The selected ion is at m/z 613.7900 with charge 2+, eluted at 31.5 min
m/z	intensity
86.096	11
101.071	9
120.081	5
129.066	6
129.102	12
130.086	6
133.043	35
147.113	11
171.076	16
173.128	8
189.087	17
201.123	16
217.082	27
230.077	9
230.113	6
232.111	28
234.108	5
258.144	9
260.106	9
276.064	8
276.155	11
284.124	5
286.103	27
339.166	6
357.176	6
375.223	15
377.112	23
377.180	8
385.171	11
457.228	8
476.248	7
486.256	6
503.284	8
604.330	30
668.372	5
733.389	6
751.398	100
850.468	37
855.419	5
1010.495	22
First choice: TDC(cam)VFTQVEK
Match confidence: 99%
Elemental formula: C52H83N13O19S; Precursor error: +0.5 ppm; Explained intensity: 78%; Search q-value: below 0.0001; Protein: Zn(2)-C6 fungal-type domain-containing protein (SMACR_07049, A0A8S8ZYI6); Location: 94-103; Protein's organism: Sordaria macrospora; Order not shown by the fragments: T1-D2
Peak assignments: imm. Q = 101.071 | imm. F = 120.081 | y1-H2O = 129.102 | y1-NH3 = 130.086 | imm. C(cam) = 133.043 | y1 = 147.113 | a2 = 189.087 | b2 = 217.082 | internal-TQ = 230.113 | internal-C(cam)V-CO = 232.111 | y2-H2O = 258.144 | internal-C(cam)V = 260.106 | internal-DC(cam) = 276.064 | y2 = 276.155 | internal-QVE-H2O = 339.166 | internal-QVE = 357.176 | y3 = 375.223 | b3 = 377.112 | internal-FTQ = 377.180 | internal-VFTQ = 476.248 | y4-NH3 = 486.256 | y4 = 503.284 | y5 = 604.330 | y6-H2O = 733.389 | y6 = 751.398 | y7 = 850.468 | y8 = 1010.495

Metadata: Sampled organism(s): Sordaria macrospora. Protease: trypsin.